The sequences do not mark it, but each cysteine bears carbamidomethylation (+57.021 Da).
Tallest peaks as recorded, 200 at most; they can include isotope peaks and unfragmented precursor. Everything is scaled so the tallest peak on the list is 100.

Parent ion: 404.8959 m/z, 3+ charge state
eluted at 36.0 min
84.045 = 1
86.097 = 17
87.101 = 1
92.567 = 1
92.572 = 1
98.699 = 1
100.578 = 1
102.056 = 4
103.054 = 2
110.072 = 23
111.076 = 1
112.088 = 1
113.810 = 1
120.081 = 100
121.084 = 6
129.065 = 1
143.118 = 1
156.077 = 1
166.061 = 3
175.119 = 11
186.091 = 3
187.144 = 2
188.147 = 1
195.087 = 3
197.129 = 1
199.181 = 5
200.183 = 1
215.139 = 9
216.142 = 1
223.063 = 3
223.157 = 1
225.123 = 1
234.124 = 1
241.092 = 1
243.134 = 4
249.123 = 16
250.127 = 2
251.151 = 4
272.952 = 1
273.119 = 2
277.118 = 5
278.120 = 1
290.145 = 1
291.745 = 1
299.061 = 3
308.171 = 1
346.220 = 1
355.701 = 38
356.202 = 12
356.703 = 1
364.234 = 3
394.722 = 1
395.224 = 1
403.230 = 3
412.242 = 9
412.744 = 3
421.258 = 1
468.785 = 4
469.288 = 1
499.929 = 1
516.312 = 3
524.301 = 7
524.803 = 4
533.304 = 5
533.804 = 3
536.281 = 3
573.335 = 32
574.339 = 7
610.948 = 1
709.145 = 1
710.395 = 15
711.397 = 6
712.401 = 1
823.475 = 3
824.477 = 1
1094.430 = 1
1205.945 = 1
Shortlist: {"FEIIHGLLDR": "99%"}
Molecular formula: C56H89N15O15
Calculated monoisotopic mass: 1211.6663 Da
Precursor error: -0.3 ppm
Source protein: Phenylalanine--tRNA ligase beta subunit (FARSB, Q9NSD9)
Protein positions: 508-517
Species: Homo sapiens
Neutral mass: 1211.666 Da
Residues whose order the peaks leave open: none
Assigned peaks: 175.119 (y1) | 290.145 (y2) | 403.230 (y3) | 516.312 (y4) | 573.335 (y5) | 710.395 (y6) | 355.701 (y6(2+)) | 823.475 (y7) | 412.242 (y7(2+)) | 468.785 (y8(2+)) | 533.304 (y9(2+)) | 277.118 (b2) | 273.119 (y2-NH3) | 524.301 (y9-H2O(2+)) | 249.123 (a2) | 195.087 (HG internal) | 215.139 (EI-CO internal) | 223.157 (IH-CO internal) | 225.123 (EI-H2O internal) | 243.134 (EI internal) | 251.151 (IH internal) | 308.171 (IHG internal) | 364.234 (IIH internal) | 421.258 (IIHG internal) | 84.045 (imm(E-H2O)) | 86.097 (imm(L/I)) | 102.056 (imm(E)) | 110.072 (imm(H)) | 112.088 (imm(R-NH3)) | 120.081 (imm(F)) | 87.101 (imm(L/I) 13C) | 111.076 (imm(H) 13C) | 121.084 (imm(F) 13C) | 216.142 (EI-CO internal 13C) | 250.127 (a2 13C) | 278.120 (b2 13C) | 356.202 (y6(2+) 13C) | 356.703 (y6(2+) 13C2) | 412.744 (y7(2+) 13C) | 469.288 (y8(2+) 13C) | 524.803 (y9-H2O(2+) 13C) | 533.804 (y9(2+) 13C) | 574.339 (y5 13C) | 711.397 (y6 13C) | 712.401 (y6 13C2) | 824.477 (y7 13C)

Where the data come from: The sample material stems from Homo sapiens. Experimental condition: run type: fraction series; strain: Hep3B; material: cells; health: hepatocellular carcinoma; method: Q Exactive, data-dependent LC-MS/MS; fraction: fraction 13. The experiment used HCD for fragmentation.